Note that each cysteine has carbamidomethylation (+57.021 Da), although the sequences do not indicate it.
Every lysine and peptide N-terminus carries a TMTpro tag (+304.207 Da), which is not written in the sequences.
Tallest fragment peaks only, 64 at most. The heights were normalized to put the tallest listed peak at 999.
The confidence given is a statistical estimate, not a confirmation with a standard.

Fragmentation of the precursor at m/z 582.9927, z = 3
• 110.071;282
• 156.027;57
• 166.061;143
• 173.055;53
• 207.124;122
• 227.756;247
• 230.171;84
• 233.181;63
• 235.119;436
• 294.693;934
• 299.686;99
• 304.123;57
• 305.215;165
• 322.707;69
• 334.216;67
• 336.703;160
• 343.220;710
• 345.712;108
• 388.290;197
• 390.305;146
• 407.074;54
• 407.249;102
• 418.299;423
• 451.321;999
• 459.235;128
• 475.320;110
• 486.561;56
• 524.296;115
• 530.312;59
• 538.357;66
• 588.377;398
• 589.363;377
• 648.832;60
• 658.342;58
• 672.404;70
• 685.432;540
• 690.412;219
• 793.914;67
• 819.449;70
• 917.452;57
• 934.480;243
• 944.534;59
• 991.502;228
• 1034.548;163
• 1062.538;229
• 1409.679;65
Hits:
1. IGNTEDGAPHK: confident
Error: +0.3 ppm; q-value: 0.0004; Source protein: (E3-independent) E2 ubiquitin-conjugating enzyme (UBE2O, Q9C0C9); Organism: Homo sapiens; Order not fixed by the main ion series: none
Ion assignments:
* 451.321 = y(1)
* 588.377 = y(2)
* 294.693 = y(2)^2
* 685.432 = y(3)
* 343.220 = y(3)^2
* 407.249 = y(5)^2
* 418.299 = b(1)
* 475.320 = b(2)
* 589.363 = b(3)
* 690.412 = b(4)
* 819.449 = b(5)
* 934.480 = b(6)
* 991.502 = b(7)
* 1062.538 = b(8)
* 648.832 = b(10)^2
* 672.404 = b(4)-H2O
* 917.452 = b(6)-NH3
* 390.305 = a(1)
* 1034.548 = a(8)
* 173.055 = internal-DG
* 207.124 = internal-PH-CO
* 235.119 = internal-PH
* 110.071 = H immonium
* 305.215 = tag ion

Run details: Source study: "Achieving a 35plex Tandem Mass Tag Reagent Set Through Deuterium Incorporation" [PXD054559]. Species of origin: Homo sapiens. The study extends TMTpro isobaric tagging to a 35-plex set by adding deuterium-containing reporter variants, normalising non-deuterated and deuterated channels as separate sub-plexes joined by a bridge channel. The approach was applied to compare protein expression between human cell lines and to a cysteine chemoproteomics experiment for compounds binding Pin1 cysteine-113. Sample details: material: cells. Peptides were generated by digestion with trypsin. Fragmentation used: HCD.